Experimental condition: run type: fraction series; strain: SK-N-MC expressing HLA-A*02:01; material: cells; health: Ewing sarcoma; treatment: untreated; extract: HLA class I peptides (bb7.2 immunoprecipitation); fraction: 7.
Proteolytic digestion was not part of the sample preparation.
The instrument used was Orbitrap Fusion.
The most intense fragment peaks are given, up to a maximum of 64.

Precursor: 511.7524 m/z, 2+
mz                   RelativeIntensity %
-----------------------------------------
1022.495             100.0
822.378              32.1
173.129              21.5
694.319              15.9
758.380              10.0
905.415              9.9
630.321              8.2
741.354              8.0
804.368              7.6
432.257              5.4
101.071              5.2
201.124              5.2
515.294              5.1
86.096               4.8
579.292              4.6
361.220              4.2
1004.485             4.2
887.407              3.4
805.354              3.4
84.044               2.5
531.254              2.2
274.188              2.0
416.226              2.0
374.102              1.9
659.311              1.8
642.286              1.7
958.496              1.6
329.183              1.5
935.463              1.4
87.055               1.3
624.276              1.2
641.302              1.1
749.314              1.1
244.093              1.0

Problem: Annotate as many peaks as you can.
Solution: 84.04 is Q-NH3 immonium; 86.10 is L/I immonium; 101.07 is Q immonium; 173.13 is a2; 201.12 is b2; 244.09 is QD internal; 274.19 is y2; 329.18 is b3; 361.22 is y3; 432.26 is y4; 515.29 is y5-CH4SO; 579.29 is y5; 630.32 is y6-CH4SO; 694.32 is y6; 749.31 is b7; 758.38 is y7-CH4SO; 804.37 is y7-H2O; 805.35 is y7-NH3; 822.38 is y7; 887.41 is b8-H2O; 905.42 is b8; 935.46 is y8; 1022.50 is precursor

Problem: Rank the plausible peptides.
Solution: SLQDM(+15.99)ASRV
ID confidence: very strong
Alternatives: none found

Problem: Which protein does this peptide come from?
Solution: COP9 signalosome complex subunit 3 (COPS3, Q9UNS2), residues 318 to 326.

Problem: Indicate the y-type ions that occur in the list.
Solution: y2, y3, y4, y5, y6, y7 and y8.

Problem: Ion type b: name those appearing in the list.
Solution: b2, b3, b7 and b8.

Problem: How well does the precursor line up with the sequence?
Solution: The calculated value is m/z 511.7504, and the resulting error is +3.9 ppm.